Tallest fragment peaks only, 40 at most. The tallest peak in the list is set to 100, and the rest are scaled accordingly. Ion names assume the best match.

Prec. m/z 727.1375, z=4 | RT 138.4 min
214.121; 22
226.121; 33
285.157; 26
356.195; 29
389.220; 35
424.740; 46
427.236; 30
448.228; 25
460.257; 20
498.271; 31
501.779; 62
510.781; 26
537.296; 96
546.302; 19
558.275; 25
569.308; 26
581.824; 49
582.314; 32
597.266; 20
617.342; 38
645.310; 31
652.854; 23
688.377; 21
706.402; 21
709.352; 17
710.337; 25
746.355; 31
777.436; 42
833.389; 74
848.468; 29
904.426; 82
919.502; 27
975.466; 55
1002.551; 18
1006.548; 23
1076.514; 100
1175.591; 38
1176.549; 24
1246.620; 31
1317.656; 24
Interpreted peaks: 214.12 (internal AAA); 285.16 (internal AAAA); 389.22 (b8++); 424.74 (b9++); 460.26 (b10++); 501.78 (b11-H2O++); 510.78 (b11++); 537.30 (b12-H2O++); 546.30 (b12++); 558.28 (y4); 581.82 (b13++); 617.34 (b14++); 645.31 (y5); 652.85 (b15++); 688.38 (b16++); 706.40 (b7); 746.36 (y6); 777.44 (b8); 833.39 (y7); 848.47 (b9); 904.43 (y8); 919.50 (b10); 975.47 (y9); 1002.55 (b11-H2O); 1076.51 (y10); 1175.59 (y11); 1246.62 (y12); 1317.66 (y13)
Possible peptides:
1. HLLPTSGAAATAAAAAAAAAAVTAASTSYYGR - 99%
Mods: none | Formula: C126H201N37O42 | Mass error: +16.5 ppm | Explained intensity: 78% | Protein match: RNA-binding protein 4 (RBM4, Q9BWF3) | Protein's organism: Homo sapiens | Neutral mass: 2904.521 Da | Residues the ladder does not order: H1-G7, Y29-R32

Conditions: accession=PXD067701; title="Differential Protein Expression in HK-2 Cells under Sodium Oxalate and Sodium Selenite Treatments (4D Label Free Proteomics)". This sample is of Homo sapiens origin. Urea lysis, FASP trypsin digestion; nanoLC (EASY nLC 1200, 30 cm C18, 150 min gradient) on Q Exactive HF-X, data-dependent acquisition, HCD top 60. Sample conditions: strain: HK-2; material: cells. The digest was prepared with trypsin. The method of fragmentation was HCD.